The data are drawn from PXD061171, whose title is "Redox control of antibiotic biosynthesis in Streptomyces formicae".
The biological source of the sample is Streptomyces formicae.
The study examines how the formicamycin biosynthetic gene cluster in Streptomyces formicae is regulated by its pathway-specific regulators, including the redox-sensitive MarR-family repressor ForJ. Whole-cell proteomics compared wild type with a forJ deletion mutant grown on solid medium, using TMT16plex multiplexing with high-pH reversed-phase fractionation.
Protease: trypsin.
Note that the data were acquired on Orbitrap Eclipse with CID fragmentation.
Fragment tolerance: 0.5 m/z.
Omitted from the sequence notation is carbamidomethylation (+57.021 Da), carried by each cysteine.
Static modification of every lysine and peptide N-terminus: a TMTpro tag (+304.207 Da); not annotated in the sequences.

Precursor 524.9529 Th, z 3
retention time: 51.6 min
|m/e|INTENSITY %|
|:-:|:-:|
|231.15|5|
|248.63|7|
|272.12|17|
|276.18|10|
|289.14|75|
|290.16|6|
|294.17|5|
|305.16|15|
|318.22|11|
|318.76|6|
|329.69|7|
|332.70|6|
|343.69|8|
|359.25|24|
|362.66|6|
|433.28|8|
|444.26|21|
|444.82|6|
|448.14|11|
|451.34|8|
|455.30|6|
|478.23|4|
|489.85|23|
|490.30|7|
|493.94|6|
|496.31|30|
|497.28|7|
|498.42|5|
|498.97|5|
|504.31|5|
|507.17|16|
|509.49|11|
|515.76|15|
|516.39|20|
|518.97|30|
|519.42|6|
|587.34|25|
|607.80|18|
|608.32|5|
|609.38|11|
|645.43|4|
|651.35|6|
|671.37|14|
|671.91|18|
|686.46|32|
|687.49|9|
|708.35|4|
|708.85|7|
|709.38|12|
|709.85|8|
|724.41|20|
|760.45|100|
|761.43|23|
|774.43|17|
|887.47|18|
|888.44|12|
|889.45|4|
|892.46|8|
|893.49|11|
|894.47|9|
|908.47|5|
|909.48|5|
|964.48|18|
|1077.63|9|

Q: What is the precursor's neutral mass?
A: 1571.837 Da, obtained as 3 × (m/z − 1.00728).

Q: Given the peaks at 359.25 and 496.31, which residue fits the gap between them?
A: Difference 137.06, in line with histidine (H) (residue mass 137.06).

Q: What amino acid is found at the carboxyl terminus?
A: R = arginine.

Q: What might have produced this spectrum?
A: AGPGVYDIHSPR (0.99)

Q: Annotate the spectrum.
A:
- b5+, 686.46
- precursor-H2O+++, 518.97
- y4+, 496.31
- b4+, 587.34
- y3+, 359.25
- y7++, 444.26
- y6+, 724.41
- y7+, 887.47
- b7+, 964.48
- b9++, 607.80
- y2+, 272.12
- y5++, 305.16
- y7+ 13C, 888.44
- y5+, 609.38
- b5+ 13C, 687.49
- b8+, 1077.63
- b2+, 433.28
- y4+ 13C, 497.28
- y4++, 248.63
- b10++, 651.35
- y8++, 493.94
- y6++, 362.66
- y4-H2O+, 478.23

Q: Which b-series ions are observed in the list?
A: b2, b4, b5, b7, b8, b9 and b10.

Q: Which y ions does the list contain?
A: y2, y3, y4, y5, y6, y7 and y8.

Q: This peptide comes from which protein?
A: 5-methyltetrahydropteroyltriglutamate--homocysteine methyltransferase (metE, A0ABY3WUU0), residues 701 to 712.

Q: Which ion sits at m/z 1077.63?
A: What appears at m/z 1077.63 is b8+, namely the first 8 residues (AGPGVYDI), charge 1+.